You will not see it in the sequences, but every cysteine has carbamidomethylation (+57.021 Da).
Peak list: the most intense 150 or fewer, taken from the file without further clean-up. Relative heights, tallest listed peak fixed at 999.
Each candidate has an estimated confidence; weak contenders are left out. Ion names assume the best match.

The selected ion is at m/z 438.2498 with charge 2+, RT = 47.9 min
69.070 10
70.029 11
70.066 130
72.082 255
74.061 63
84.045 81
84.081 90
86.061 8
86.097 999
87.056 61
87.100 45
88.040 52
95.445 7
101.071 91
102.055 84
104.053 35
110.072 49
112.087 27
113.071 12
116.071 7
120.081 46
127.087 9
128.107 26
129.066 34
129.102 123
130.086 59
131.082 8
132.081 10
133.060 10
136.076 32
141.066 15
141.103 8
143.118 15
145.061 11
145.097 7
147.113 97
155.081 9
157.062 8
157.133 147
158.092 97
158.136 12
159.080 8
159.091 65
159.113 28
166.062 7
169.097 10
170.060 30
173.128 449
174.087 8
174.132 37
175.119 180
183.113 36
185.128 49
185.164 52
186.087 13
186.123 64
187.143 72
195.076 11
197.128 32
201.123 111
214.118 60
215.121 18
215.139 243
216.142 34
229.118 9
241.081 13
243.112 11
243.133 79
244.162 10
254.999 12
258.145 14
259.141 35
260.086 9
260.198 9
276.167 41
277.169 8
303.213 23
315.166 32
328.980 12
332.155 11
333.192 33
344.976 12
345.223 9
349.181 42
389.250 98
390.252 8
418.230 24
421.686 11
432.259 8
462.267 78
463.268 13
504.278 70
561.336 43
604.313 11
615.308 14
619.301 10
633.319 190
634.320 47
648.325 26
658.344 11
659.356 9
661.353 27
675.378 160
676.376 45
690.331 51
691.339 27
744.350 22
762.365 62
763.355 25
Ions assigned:
86.097  imm(L/I)
173.128  a2+
72.082  imm(V)
175.119  y1+
675.378  y6+
201.123  b2+
158.092  y1-NH3+
462.267  y4+
186.123  internal-VN-CO
74.061  a1+
87.056  imm(N)
214.118  internal-VN
676.376  y6+ 13C
87.100  imm(L/I) 13C
561.336  y5+
349.181  y3+
174.132  a2+ 13C
183.113  b2-H2O+
315.166  b3+
112.087  imm(R-NH3)
215.121  internal-VN 13C
463.268  y4+ 13C
332.155  y3-NH3+
Shortlist:
  TVNVISSR [0.98]
Modifications: none | Elemental formula: C36H66N12O13 | Error: -2.5 ppm | Cleavages seen: 5 of 7 | Order not shown by the fragments: T1-V2

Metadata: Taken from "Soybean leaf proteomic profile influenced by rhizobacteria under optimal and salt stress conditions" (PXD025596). The material is from Glycine max. Recorded for this sample: material: leaf; setting: growth chamber, vermiculite; time: 28 days after planting. The digesting enzyme was trypsin. Run on Q Exactive HF.